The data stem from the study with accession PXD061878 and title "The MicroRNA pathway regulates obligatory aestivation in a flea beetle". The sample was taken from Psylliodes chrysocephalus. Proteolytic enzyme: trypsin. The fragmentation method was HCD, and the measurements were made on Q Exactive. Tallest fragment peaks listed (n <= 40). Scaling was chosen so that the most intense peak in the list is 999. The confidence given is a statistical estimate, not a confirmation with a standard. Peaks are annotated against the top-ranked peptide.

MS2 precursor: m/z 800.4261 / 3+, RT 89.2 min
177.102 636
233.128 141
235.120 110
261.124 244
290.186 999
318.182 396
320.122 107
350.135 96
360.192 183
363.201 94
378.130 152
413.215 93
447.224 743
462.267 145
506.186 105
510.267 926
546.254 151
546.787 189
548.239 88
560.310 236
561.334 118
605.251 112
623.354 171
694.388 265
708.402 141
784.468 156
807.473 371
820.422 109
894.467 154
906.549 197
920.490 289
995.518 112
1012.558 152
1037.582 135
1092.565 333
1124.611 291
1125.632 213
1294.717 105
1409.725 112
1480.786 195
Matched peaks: {"413.215": "y3 +HEK", "510.267": "y4 +P", "623.354": "y5 +L", "694.388": "y6 +A", "807.473": "y7 +I", "906.549": "y8 +V", "1037.582": "y9 +M", "1124.611": "y10 +S", "1294.717": "y12 +GL", "1480.786": "y14 +AD", "920.490": "y17^2+ +PYV", "318.182": "b2 +[Carbamidomethyl]-FL", "447.224": "b3 +E", "560.310": "b4 +L", "820.422": "b6 +PY", "177.102": "a1", "290.186": "a2", "233.128": "int(PY-CO)", "235.120": "int(PH)", "261.124": "int(PY)", "360.192": "int(PYV)", "546.254": "int(PYVAD)"}
Sequences that fit:
* [Carbamidomethyl]-FLELPYVADGLSMVIALPHEK (confidence 75%)